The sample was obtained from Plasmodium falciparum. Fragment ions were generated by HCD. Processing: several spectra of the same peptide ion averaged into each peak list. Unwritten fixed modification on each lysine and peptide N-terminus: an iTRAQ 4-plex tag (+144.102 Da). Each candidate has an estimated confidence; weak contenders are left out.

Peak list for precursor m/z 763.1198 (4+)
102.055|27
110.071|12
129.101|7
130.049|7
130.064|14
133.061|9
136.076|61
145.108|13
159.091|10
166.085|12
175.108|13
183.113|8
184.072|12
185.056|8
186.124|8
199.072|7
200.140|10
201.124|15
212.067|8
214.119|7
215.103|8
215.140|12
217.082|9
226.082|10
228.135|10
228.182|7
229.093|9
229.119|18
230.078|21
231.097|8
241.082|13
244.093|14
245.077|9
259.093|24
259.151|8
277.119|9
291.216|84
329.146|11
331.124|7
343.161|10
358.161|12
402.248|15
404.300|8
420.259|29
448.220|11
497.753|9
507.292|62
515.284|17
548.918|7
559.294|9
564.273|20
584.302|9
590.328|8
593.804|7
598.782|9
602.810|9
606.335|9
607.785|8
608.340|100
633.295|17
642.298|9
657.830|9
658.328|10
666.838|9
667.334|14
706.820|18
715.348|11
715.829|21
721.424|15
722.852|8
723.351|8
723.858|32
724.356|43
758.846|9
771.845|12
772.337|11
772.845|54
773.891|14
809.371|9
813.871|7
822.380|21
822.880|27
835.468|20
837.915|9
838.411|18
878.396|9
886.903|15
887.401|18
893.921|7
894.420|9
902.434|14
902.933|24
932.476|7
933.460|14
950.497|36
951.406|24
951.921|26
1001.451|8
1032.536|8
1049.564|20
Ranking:
* KNSNT[+79.9663]VDSSENVEEVVDNLTSEK, probability 0.60
* KNS[+79.9663]NTVDSSENVEEVVDNLTSEK, probability 0.40
These differ only in where the modification sits.
Annotated peaks, assuming the first: 608.340 = y4, 291.216 = y1, 507.292 = y3, 772.845 = b11^2, 724.356 = b11-98^2 iso1, 950.497 = y7, 723.858 = b11-98^2, 420.259 = y2, 102.055 = immonium E, 822.880 = b12^2 iso1, 259.093 = internal-EE, 902.933 = b14-98^2 iso1, 822.380 = b12^2, 230.078 = internal-DN, 715.829 = b10^2, 564.273 = b7^2, 1049.564 = y8, 835.468 = y6, 887.401 = b13^2 iso1, 838.411 = b13-98^2 iso1, 706.820 = b10-18^2, 229.119 = internal-VE, 515.284 = b7-98^2, 402.248 = y2-18, 886.903 = b13^2, 721.424 = y5, 201.124 = internal-VE-28, 933.460 = y7-17, 667.334 = b10-98^2 iso1, 244.093 = internal-EN, 902.434 = b14-98^2, 145.108 = intact tag, 241.082 = internal-EE-18, 215.140 = internal-LT, 358.161 = internal-VEE, 329.146 = internal-VDN, 448.220 = b5-18^2, 343.161 = internal-ENV, 200.140 = internal-NL-28, 226.082 = internal-EN-18, 228.135 = internal-NL, 598.782 = b8-18^2, 666.838 = b10-98^2, 497.753 = b6-18^2, 837.915 = b13-98^2, 878.396 = b13-17^2, 642.298 = b9-18^2, 217.082 = internal-SE, 215.103 = internal-VD, 607.785 = b8^2, 186.124 = internal-NV-28, 1032.536 = y8-17, 231.097 = internal-EE-28, 590.328 = y4-18, 331.124 = internal-SEN, 199.072 = internal-SE-18, 932.476 = y7-18, 214.119 = internal-NV, 813.871 = b12-17^2